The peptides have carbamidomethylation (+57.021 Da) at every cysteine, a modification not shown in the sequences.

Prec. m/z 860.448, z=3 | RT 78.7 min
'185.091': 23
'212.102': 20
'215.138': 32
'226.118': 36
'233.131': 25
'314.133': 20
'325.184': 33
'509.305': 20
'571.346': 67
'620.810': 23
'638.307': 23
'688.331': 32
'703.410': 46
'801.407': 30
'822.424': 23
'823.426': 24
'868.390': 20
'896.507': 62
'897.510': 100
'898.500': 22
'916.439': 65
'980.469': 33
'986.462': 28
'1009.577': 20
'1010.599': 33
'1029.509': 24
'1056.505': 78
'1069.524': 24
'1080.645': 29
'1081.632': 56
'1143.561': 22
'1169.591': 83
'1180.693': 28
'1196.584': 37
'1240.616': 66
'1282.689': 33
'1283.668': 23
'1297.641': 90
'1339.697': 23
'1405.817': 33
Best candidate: GYLHGEQTIGLIGPNIDLTYNYK - high, 90%
Modified residues: none
Molecular formula: C118H179N29O36
Calculated monoisotopic mass: 2578.3068 Da
Matched intensity: 46%
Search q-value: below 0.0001
What each peak is: y_11 at 1297.641, b_11 at 1169.591, b_10 at 1056.505, y_10 at 1240.616, y_7 at 916.439, b_12 at 1282.689, internal-PNI at 325.184, y_5 at 688.331, internal-TI at 215.138, y_6 at 801.407, y_8 at 1029.509, b_16-H2O++ at 823.426, y_10++ at 620.810, b_13 at 1339.697, y_9 at 1143.561, b_8-H2O at 868.390, internal-PN at 212.102

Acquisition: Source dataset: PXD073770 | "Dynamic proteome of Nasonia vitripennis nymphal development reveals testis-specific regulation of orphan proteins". Sample origin: Nasonia vitripennis. Peptides were produced with trypsin as the protease. Instrument of acquisition: Q Exactive HF.